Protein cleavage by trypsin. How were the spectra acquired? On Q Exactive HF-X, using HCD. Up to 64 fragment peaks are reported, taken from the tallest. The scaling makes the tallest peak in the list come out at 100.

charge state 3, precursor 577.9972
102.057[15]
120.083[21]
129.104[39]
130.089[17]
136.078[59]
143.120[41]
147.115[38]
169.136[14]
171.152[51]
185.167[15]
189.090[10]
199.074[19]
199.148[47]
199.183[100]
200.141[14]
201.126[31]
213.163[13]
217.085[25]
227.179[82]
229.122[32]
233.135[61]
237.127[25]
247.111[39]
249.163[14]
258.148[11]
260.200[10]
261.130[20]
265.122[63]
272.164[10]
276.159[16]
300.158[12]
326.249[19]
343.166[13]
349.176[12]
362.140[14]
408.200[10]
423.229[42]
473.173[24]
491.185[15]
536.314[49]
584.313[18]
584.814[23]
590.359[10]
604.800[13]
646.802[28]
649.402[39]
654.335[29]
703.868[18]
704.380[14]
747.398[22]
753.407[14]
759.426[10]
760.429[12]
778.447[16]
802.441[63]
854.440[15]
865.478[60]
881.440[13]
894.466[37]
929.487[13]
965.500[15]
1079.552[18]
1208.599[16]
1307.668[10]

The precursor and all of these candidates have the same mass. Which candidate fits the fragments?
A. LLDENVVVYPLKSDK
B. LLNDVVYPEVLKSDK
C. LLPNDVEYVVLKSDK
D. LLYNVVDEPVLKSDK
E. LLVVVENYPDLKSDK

Best fit: E
Compare the matched b and y ions: 5 for A, 5 for B, 5 for C, 5 for D and 14 for E.

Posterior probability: 99%
Matched peaks: 102.057: immonium E | 129.104: y1-18 | 130.089: y1-17 | 136.078: immonium Y | 147.115: y1 | 199.183: a2 | 227.179: b2 | 326.249: b3 | 343.166: internal VEN | 349.176: y3 | 590.359: y5 | 604.800: y10^2 | 654.335: y11^2 | 703.868: y12^2 | 753.407: y13^2 | 802.441: y7 | 965.500: y8 | 1079.552: y9 | 1208.599: y10 | 1307.668: y11